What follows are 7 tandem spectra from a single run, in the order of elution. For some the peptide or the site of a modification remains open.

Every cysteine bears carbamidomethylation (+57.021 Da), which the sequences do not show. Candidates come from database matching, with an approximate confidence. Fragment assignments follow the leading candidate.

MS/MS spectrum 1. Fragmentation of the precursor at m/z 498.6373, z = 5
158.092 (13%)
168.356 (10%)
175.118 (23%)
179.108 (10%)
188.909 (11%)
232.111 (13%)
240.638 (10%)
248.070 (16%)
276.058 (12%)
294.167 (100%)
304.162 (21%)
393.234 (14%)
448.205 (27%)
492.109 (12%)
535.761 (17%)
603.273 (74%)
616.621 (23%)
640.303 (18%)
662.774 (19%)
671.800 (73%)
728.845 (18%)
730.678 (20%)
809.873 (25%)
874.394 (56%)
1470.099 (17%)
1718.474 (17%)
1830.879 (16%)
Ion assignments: {"175.118": "y1 +R", "304.162": "y2 +E", "603.273": "y10^2+", "671.800": "y11^2+ +H", "448.205": "y11^3+", "809.873": "y13^2+ +YI", "874.394": "y14^2+ +E", "294.167": "b2 +RH", "393.234": "b3 +V", "240.638": "b4^2+ +S", "640.303": "b5 +C", "158.092": "y1-NH3", "248.070": "internal-SC"}
Assignment: RHVSCVEYIHGEDREVSEER with an M+3 precursor (99%)

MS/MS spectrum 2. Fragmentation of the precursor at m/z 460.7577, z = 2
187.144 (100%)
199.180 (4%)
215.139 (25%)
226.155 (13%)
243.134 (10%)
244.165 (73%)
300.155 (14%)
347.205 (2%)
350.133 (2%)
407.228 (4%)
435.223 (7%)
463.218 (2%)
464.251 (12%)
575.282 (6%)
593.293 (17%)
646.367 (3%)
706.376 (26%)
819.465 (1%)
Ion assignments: {"244.165": "y2 +PK", "407.228": "y3 +Y", "464.251": "y4 +G", "593.293": "y5 +E", "706.376": "y6 +I", "819.465": "y7 +L", "215.139": "b2 +TL", "226.155": "y2-H2O", "575.282": "y5-H2O", "187.144": "a2", "243.134": "internal-IE", "300.155": "internal-IEG", "350.133": "internal-EGY", "463.218": "internal-IEGY"}
Assignment: TLIEGYPK (99%)

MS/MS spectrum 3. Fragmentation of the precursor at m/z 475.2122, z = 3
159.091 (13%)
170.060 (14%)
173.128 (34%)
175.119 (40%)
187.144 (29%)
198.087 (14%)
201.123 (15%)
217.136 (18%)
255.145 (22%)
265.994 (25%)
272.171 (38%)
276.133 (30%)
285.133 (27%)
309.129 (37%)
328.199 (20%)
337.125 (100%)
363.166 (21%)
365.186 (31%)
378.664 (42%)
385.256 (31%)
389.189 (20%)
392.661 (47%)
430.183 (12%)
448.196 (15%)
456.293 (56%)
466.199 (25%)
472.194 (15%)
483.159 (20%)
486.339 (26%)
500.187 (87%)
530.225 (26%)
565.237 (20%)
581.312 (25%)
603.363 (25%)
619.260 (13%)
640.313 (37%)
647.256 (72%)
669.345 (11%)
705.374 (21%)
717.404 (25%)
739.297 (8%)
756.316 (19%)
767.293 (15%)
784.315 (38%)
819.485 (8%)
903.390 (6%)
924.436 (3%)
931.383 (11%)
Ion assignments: {"365.186": "y3 +SMK", "640.313": "y5 +FQ", "389.189": "y6^2+ +H", "924.436": "y7 +F", "337.125": "b3 +[+27.9949]-GNH", "500.187": "b4 +Y", "647.256": "b5 +F", "784.315": "b6 +H", "392.661": "b6^2+", "931.383": "b7 +F", "466.199": "b7^2+", "530.225": "b8^2+ +Q", "483.159": "b4-NH3", "767.293": "b6-NH3", "309.129": "a3", "472.194": "a4", "619.260": "a5", "756.316": "a6", "903.390": "a7", "276.133": "internal-FQ", "285.133": "internal-FH", "363.166": "internal-FQS", "448.196": "internal-HYF"}
Assignment: [+27.9949]-GNHYFHFQSMK (85%)

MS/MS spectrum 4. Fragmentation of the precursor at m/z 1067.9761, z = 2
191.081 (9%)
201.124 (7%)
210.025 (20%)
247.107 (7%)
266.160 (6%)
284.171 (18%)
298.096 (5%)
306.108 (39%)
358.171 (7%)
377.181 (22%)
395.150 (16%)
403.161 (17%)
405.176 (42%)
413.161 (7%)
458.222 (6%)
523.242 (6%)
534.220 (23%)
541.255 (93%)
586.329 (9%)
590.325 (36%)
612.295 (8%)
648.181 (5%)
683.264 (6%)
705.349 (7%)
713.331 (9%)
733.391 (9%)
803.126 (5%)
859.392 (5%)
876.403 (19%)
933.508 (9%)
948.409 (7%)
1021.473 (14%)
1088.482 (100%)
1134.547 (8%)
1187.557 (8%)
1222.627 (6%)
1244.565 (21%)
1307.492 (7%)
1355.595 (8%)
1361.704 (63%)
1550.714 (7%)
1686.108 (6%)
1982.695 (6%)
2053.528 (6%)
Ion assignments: {"284.171": "y2 +HK", "541.255": "y4 +PC", "612.295": "y5 +A", "876.403": "y7 +YT", "1088.482": "y9 +PD", "1187.557": "y10 +V", "1244.565": "y11 +G", "191.081": "b1 +[+43.0058]-F", "306.108": "b2 +D", "405.176": "b3 +V", "534.220": "b4 +E", "948.409": "b8", "266.160": "y2-H2O", "523.242": "y4-H2O", "1355.595": "y12-NH3", "377.181": "a3", "298.096": "internal-CH", "358.171": "internal-TQQ", "395.150": "internal-PCH", "458.222": "internal-VETQ"}
Assignment: [+43.0058]-FDVETQQGVPDYTAPCHK (90%)

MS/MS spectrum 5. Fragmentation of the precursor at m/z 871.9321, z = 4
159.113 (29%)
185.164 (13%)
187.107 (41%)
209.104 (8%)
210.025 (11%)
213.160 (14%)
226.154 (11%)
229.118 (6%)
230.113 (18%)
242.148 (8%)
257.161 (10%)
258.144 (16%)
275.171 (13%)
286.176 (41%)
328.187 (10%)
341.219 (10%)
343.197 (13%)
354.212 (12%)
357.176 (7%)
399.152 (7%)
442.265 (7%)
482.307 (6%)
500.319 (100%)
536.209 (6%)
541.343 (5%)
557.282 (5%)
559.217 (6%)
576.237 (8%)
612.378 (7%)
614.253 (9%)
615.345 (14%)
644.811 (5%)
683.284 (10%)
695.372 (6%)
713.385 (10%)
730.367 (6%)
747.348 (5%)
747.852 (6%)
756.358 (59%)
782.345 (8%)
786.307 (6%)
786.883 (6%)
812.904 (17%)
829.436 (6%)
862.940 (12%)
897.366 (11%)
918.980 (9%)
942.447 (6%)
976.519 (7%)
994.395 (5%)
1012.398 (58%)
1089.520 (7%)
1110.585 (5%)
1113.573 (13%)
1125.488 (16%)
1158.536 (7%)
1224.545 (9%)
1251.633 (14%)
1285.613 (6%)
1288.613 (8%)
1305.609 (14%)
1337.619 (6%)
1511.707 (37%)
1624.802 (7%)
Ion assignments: {"275.171": "y2 +QK", "500.319": "y4 +PK", "615.345": "y5 +D", "730.367": "y6 +D", "829.436": "y7 +V", "976.519": "y8 +F", "1113.573": "y9 +H", "557.282": "y9^2+", "1285.613": "y11 +GD", "1511.707": "y13 +PE", "756.358": "y13^2+", "1624.802": "y14 +I", "812.904": "y14^2+", "918.980": "y16^2+ +LV", "187.107": "b2 +SV", "286.176": "b3 +V", "713.385": "b7", "942.447": "b9 +NN[+0.9840]", "1089.520": "b10 +F", "1288.613": "b12 +QA", "257.161": "y2-H2O", "258.144": "y2-NH3", "482.307": "y4-H2O", "242.148": "y4-NH3^2+", "357.176": "y6-NH3^2+", "747.348": "y13-H2O^2+", "747.852": "y13-NH3^2+", "695.372": "b7-H2O", "159.113": "a2", "185.164": "internal-VL-CO", "213.160": "internal-VL", "226.154": "internal-PK", "229.118": "internal-LD", "230.113": "internal-TQ", "328.187": "internal-VLD", "341.219": "internal-QLV", "343.197": "internal-TQL", "354.212": "internal-PKQ", "399.152": "internal-PEGD", "442.265": "internal-TQLV", "536.209": "internal-PEGDH"}
Assignment: SVVLDQANN[+0.9840]FQAMTQLVIPEGDHFVDDPKQK (60%); alternatively SVVLDQAN[+0.9840]NFQAMTQLVIPEGDHFVDDPKQK (40%)
These differ only in where the modification sits.

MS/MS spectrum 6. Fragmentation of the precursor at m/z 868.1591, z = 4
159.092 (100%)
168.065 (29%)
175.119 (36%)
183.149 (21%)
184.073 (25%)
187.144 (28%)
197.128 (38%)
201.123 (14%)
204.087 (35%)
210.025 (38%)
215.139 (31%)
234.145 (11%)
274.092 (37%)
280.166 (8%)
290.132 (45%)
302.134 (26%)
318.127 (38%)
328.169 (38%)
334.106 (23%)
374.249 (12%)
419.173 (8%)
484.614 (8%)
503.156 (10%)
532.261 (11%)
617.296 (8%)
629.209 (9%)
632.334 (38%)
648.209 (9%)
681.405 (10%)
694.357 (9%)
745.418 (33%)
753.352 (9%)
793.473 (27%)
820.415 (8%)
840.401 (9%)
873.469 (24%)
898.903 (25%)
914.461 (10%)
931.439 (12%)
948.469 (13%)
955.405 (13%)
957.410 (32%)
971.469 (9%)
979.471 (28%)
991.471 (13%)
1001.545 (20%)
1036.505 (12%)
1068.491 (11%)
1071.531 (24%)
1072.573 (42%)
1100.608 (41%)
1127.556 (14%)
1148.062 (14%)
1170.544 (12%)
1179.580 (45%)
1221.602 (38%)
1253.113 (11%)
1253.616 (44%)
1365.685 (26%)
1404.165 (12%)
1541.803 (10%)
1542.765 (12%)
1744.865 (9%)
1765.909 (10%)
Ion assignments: {"175.119": "y1 +R", "374.249": "y3 +AK", "632.334": "y5 +EE", "745.418": "y6 +I", "873.469": "y7 +Q", "1001.545": "y8 +Q", "1072.573": "y9 +A", "694.357": "y12^2+ +SDI", "1036.505": "y18^2+", "1253.616": "y22^2+", "1404.165": "y25^2+ +SDV", "215.139": "b2 +LT", "532.261": "b4 +MW", "971.469": "y17-NH3^2+", "1127.556": "y20-H2O^2+", "1221.602": "y22-CH4SO^2+", "197.128": "b2-H2O", "328.169": "b3-H2O", "187.144": "a2", "302.134": "internal-SDV", "334.106": "internal-MSD", "419.173": "internal-TMW", "159.092": "imm W"}
Assignment: LTMWMSDVFSEAIS[+27.9949]THAM[+15.9949]SDIAQQIEEAKR (25%); alternatively LTMWMSDVFSEAISTHAM[+15.9949]S[+27.9949]DIAQQIEEAKR (5%)
These differ only in where the modification sits.

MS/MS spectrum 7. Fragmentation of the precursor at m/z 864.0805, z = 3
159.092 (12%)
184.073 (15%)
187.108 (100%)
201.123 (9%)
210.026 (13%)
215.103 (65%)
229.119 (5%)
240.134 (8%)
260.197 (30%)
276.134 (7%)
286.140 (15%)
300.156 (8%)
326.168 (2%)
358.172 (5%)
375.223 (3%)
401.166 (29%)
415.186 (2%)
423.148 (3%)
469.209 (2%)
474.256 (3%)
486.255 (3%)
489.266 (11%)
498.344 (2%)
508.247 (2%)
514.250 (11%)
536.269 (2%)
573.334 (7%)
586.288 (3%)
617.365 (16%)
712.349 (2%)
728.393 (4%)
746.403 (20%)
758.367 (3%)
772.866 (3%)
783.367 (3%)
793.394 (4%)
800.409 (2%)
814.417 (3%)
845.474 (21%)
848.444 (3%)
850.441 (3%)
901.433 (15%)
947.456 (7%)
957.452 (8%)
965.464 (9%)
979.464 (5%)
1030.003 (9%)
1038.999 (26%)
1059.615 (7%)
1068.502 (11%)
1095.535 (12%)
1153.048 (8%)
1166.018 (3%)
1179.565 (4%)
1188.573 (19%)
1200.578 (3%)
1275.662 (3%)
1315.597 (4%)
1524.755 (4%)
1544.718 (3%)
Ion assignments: {"260.197": "y2 +LK", "375.223": "y3 +D", "489.266": "y4 +N", "617.365": "y5 +K", "746.403": "y6 +E", "845.474": "y7 +V", "1059.615": "y9 +TL", "1544.718": "y13", "772.866": "y13^2+", "901.433": "y16^2+ +SAV", "965.464": "y17^2+ +Q", "1038.999": "y18^2+ +F", "1095.535": "y19^2+ +L", "1153.048": "y20^2+ +D", "1188.573": "y21^2+ +A", "215.103": "b2 +DV", "286.140": "b3 +A", "401.166": "b4 +D", "514.250": "b5 +L", "947.456": "b9", "1166.018": "b21^2+", "728.393": "y6-H2O", "1030.003": "y18-H2O^2+", "1179.565": "y21-H2O^2+", "187.108": "a2", "486.255": "a5", "201.123": "internal-DL-CO", "229.119": "internal-DL", "276.134": "internal-FQ", "300.156": "internal-ADL", "358.172": "internal-KND"}
Assignment: DVADLFQSAVCSSETLVEKNDLK and a sodium ion in place of a proton (+21.982 Da), position not fixed by the fragments (90%)

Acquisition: The sample was obtained from Salmo salar. Conditions of this sample: material: blood plasma. The protease used was trypsin. MS/MS acquired on Q Exactive.